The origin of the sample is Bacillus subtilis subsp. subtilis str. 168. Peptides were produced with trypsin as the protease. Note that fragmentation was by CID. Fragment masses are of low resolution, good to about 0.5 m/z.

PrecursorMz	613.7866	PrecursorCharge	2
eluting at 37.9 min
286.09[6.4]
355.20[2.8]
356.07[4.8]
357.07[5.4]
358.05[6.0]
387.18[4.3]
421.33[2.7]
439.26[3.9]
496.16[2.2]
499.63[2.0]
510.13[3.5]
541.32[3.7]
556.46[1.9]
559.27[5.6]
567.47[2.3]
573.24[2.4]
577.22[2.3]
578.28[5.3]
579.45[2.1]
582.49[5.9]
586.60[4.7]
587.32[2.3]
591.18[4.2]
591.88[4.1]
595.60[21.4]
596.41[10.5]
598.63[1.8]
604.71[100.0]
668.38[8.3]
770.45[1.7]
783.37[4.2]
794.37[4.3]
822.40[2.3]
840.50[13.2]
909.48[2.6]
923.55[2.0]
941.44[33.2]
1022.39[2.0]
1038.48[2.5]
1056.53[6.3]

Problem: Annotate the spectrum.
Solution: 439.26 = y3 | 668.38 = y6 | 783.37 = y7 | 840.50 = y8 | 941.44 = y9 | 1056.53 = y10 | 286.09 = b2 | 387.18 = b3 | 559.27 = b5 | 822.40 = y8-H2O | 1038.48 = y10-H2O | 541.32 = b5-H2O | 770.45 = b8-H2O | 604.71 = precursor-H2O²⁺

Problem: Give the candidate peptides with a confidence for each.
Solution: (cam)-IDTGDGTAYTR
Confidence: 85%
Other candidates: none of these (15%)

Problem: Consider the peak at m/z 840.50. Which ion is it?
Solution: You are looking at y8 at m/z 840.50, which corresponds to the last 8 residues (GDGTAYTR), charge 1+.